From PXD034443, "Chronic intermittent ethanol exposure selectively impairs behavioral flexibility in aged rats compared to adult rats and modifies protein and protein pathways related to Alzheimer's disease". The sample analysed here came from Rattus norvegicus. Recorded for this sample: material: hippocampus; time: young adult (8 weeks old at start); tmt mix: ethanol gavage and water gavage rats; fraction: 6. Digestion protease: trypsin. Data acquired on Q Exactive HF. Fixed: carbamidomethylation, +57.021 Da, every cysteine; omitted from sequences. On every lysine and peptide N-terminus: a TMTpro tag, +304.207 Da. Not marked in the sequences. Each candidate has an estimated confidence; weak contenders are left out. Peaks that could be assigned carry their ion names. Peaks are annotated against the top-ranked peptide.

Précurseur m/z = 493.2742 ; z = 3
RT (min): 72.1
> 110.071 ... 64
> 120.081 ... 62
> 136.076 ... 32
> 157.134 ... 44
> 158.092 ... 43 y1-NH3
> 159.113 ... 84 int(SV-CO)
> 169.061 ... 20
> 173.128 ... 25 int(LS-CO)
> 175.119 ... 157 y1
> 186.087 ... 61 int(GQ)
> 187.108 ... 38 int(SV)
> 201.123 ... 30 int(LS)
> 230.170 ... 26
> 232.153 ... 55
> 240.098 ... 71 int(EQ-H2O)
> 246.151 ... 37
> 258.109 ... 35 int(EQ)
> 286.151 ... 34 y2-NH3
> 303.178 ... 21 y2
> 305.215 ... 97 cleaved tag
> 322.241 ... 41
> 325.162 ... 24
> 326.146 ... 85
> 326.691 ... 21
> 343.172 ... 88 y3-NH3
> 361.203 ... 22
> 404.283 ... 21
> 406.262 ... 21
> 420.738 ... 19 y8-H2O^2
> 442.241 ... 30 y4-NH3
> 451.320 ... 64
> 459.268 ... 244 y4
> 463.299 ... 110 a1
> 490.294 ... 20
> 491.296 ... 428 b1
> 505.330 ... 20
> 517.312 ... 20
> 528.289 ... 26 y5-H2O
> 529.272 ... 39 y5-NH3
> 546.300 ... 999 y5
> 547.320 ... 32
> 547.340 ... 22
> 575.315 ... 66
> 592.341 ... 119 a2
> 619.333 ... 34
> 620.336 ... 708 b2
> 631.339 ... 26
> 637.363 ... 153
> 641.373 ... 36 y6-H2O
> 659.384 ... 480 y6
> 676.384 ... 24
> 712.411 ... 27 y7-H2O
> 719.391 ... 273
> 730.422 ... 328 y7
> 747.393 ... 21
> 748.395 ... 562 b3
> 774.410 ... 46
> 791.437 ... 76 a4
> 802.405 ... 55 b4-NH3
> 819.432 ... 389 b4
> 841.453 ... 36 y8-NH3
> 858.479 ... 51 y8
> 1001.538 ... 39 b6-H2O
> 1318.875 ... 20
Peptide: WEQALSVGQR (99%)
PTMs: only the fixed ones
Calculated mass: 1476.8010 Da
Backbone bonds with an ion: 8 of 9
Protein match: Mitoguardin 2 (Miga2, A6JTY1)
Protein positions: 191-200
Taxon: Rattus norvegicus
Observed mass: 1476.801 Da
Order not fixed by the main ion series: V7-G8